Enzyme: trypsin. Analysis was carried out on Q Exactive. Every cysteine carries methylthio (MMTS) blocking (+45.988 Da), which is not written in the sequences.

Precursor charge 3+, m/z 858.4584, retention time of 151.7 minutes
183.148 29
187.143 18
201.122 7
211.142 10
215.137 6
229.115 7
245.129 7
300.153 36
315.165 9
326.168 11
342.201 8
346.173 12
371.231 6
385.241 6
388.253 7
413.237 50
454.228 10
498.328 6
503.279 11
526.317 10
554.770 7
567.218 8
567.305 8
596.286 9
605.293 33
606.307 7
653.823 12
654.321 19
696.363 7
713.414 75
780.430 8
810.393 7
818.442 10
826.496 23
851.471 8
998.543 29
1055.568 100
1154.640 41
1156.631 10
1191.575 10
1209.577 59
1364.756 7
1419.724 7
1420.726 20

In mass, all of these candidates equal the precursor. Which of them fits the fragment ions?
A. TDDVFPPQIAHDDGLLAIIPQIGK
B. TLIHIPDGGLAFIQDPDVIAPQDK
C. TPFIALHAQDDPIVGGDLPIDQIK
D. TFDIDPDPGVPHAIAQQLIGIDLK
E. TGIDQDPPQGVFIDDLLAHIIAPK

C; TPFIALHAQDDPIVGGDLPIDQIK.

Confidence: very strong
Peak labels: 183.148 int. PI-CO, 201.122 int. DL-CO, 211.142 int. PI, 229.115 int. DL, 245.129 int. PF, 326.168 int. DPI, 346.173 b_3, 371.231 y_3-NH3, 388.253 y_3, 454.228 int. PIDQ, 503.279 y_4, 596.286 b_11-H2O++, 605.293 b_11++, 653.823 b_12++, 713.414 y_6, 780.430 b_7, 826.496 y_7, 851.471 b_8, 998.543 y_9, 1055.568 y_10, 1154.640 y_11, 1191.575 b_11-H2O, 1209.577 b_11, 1364.756 y_13, 1419.724 b_13